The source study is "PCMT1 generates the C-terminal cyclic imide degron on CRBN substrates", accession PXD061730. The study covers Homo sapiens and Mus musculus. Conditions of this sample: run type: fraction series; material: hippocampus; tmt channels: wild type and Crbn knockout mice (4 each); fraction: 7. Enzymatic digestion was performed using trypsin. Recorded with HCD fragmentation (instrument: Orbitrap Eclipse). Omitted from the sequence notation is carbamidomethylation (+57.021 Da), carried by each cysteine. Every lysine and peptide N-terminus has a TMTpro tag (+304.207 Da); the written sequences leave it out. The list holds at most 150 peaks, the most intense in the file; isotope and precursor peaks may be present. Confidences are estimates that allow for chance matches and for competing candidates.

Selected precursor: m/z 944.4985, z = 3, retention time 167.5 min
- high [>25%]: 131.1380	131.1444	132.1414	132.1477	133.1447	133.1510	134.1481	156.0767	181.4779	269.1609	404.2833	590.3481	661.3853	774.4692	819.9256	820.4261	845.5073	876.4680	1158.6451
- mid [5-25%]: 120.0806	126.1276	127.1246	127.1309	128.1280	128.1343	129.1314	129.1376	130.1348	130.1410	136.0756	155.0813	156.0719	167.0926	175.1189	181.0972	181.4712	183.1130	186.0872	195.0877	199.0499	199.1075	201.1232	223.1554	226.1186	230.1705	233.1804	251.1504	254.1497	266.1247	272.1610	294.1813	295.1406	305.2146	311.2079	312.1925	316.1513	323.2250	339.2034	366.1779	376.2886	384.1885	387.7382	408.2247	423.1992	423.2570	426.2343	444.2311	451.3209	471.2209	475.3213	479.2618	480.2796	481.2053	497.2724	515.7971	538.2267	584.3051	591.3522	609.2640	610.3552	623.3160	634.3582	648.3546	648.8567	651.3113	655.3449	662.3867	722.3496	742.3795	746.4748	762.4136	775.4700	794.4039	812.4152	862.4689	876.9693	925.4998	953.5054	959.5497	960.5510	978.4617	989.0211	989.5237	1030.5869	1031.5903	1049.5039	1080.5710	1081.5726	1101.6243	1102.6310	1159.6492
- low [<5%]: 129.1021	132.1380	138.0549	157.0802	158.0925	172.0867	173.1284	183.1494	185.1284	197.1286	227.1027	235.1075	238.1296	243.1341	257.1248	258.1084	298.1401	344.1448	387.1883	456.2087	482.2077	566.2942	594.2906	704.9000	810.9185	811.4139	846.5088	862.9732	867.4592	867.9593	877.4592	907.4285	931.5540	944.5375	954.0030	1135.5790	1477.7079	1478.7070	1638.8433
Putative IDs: {"VADALANAAGHLDDLPGALSALSDLH": 0.99}
Elemental formula: C117[13C]7H200N32[15N]2O41 | Calculated monoisotopic mass: 2830.4786 Da | Share of listed intensity explained: 76% | Precursor neutral mass: 2830.474 Da | Peptide ends: one end was not made by the enzyme
Marked peaks: y1 156.0767, reporter 133.1447, b4 661.3853, b14(2+) 819.9256, b3 590.3481, reporter 134.1481, b5 774.4692, reporter 132.1414, b6 845.5073, b14(2+) 13C 820.4261, reporter 132.1477, reporter 131.1444, reporter 131.1380, y2 269.1609, b10 1158.6451, b1 404.2833, reporter 133.1510, b15(2+) 876.4680, internal PGA 226.1186, b7 959.5497, b8 1030.5869, b9 1101.6243, reporter 130.1410, reporter 128.1280, reporter 129.1376, reporter 130.1348, y11 1080.5710, b15(2+) 13C 876.9693, a1 376.2886, y4 471.2209, y3-H2O 366.1779, whole tag 305.2146, reporter 129.1314, internal GH-CO 167.0926, reporter 128.1343, b13(2+) 762.4136, b17(2+) 953.5054, internal PG 155.0813, internal LPGA 339.2034, reporter 127.1309, reporter 126.1276, y2-H2O 251.1504, b5 13C 775.4700, b11(2+) 13C 648.8567, internal HLDD 481.2053, b4 13C 662.3867, reporter 127.1246, internal GH 195.0877, b2 475.3213, internal PGALSA 497.2724, y3 384.1885, b10 13C 1159.6492, y7 742.3795, y5 584.3051, b7 13C 960.5510, internal AN 186.0872, b18(2+) 989.0211, b8 13C 1031.5903, b11(2+) 648.3546, internal LS 201.1232, y6 655.3449, b18(2+) 13C 989.5237, b9 13C 1102.6310, a5 746.4748, b3 13C 591.3522, internal PGALS 426.2343, internal AGH 266.1247, internal ALS 272.1610, y11 13C 1081.5726, internal LSD 316.1513, internal ALS-H2O 254.1497, internal LS-H2O 183.1130, internal GHLD 423.1992, b14 1638.8433, b6 13C 846.5088, internal LS-CO 173.1284, b12(2+) 704.9000, b14-H2O(2+) 810.9185, internal LSD-H2O 298.1401, internal AL 185.1284, internal ALSD 387.1883, internal AN-CO 158.0925, b14-H2O(2+) 13C 811.4139, internal ADA 258.1084, y1 13C 157.0802, b15-H2O(2+) 13C 867.9593, b17(2+) 13C 954.0030, internal HLDD 13C 482.2077, a7 931.5540, reporter 132.1380, b15-H2O(2+) 867.4592, internal LDD 344.1448, internal ANA 257.1248, y5-H2O 566.2942